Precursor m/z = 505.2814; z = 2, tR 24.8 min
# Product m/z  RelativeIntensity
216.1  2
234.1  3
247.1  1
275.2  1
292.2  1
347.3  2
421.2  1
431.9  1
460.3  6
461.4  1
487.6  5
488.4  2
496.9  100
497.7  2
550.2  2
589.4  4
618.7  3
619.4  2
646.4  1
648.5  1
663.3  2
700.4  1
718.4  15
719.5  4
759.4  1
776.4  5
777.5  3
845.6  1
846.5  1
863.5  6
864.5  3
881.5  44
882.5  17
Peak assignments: 234.1 y2 +SK; 460.3 y4 +LL; 589.4 y5 +E; 718.4 y6 +E; 881.5 y7 +Y; 550.2 b4; 663.3 b5 +L; 776.4 b6 +L; 461.4 y4 13C; 719.5 y6 13C; 777.5 b6 13C; 882.5 y7 13C
Candidate: KYEELLSK, probability 0.99
Explained intensity: 43%
Cleavages seen: 6 of 7
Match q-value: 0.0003

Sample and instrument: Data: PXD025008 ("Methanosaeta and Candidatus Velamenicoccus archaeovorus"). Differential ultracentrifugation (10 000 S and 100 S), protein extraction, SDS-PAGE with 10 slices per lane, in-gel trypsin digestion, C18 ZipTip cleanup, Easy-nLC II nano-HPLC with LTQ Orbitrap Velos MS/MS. Conditions of this sample: run type: fraction series; organism: Methanosaeta and Candidatus Velamenicoccus archaeovorus (enrichment culture); material: cells; medium: methanogenic medium with limonene as carbon source; fraction: gel slice 10. Digest: trypsin. Instrument used: LTQ Orbitrap Velos. Fragmentation used: CID. MS2 resolution: low (0.5 m/z tolerance).